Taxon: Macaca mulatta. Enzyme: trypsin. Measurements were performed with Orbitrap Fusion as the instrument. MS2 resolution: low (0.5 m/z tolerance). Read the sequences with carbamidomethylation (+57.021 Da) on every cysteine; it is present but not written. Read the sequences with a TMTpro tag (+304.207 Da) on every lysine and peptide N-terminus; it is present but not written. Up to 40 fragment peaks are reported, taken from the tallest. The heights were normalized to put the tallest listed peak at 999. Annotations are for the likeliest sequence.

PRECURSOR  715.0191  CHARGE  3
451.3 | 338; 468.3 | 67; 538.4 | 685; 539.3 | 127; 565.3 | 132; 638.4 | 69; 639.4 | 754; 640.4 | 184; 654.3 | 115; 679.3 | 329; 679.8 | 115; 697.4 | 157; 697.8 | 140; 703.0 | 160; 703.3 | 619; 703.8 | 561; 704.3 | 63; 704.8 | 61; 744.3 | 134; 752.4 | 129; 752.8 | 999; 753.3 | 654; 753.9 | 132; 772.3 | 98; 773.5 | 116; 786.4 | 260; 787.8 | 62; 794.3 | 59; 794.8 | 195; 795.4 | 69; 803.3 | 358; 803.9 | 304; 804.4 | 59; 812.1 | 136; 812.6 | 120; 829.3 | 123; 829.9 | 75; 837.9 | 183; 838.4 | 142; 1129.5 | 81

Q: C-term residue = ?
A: Lysine, i.e. K.

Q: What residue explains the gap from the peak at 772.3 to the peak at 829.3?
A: The gap amounts to 57.0; the matching residue is glycine (G) at residue mass 57.0.

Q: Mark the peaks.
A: y_1 451.3; y_2 538.4; y_3 639.4; y_4 786.4; b_1 468.3; b_4 772.3; b_5 829.3; b_8 1129.5; b_8^2+ 565.3; b_10^2+ 679.3; b_11^2+ 752.8; b_12^2+ 803.3; b_12-18^2+ 794.3; b_13-18^2+ 837.9; y_2 isotope 539.3; y_3 isotope 640.4

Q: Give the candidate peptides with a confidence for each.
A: YSGCGGNENNFTSK
Estimated probability: 0.99

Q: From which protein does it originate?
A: Tissue factor pathway inhibitor (TFPI, Q28864), residues 247 to 260; it is shared, with other genes numbering 1.

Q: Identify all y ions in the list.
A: y1, y2, y3 and y4.

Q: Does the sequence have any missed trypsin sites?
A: It has none.

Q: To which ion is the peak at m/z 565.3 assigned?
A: Peak m/z 565.3 -> b_8^2+: the first 8 residues (YSGCGGNE), charge 2+.